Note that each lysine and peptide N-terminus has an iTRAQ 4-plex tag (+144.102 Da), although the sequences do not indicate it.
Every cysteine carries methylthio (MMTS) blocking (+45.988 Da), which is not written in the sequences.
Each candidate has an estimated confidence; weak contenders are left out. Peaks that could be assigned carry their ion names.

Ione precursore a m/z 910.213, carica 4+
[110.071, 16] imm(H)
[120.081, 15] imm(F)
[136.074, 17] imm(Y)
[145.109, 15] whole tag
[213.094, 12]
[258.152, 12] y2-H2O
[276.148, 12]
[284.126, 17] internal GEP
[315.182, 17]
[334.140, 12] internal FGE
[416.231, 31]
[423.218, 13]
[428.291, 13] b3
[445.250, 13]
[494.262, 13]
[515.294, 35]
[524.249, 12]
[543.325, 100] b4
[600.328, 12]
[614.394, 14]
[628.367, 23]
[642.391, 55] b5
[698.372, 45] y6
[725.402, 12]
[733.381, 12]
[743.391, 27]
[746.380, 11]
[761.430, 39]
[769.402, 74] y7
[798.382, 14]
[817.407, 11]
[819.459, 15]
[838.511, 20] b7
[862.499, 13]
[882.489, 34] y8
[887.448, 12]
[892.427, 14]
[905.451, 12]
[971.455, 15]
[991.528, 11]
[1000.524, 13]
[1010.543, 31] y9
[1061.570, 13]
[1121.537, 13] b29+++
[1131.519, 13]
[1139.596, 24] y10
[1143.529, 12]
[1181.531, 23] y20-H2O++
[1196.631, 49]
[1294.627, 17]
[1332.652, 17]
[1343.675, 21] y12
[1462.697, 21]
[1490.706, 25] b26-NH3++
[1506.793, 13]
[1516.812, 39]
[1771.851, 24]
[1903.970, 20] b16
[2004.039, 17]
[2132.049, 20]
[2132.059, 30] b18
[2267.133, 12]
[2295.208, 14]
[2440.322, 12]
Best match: LGIDVPVHGEPERNDMVEYFGEQLAGFAFTR
How sure: 90%
Lower-ranked matches: nothing close
Explained intensity: 46%; Backbone bonds with an ion: 13 of 30; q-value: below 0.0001; Organism: Acidithiobacillus ferrooxidans; Precursor neutral mass: 3636.823 Da

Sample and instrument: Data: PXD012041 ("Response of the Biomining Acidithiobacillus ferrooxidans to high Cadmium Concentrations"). The sample originates from Acidithiobacillus ferrooxidans ATCC 53993. Sample details: strain: ATCC 53993; material: cells; itraq mix: control (114), adapted to 100 mM CdSO4 (115), 60 min shock in 75 mM CdSO4 (116). Proteins were subjected to digestion with trypsin. The instrument used was TripleTOF 5600.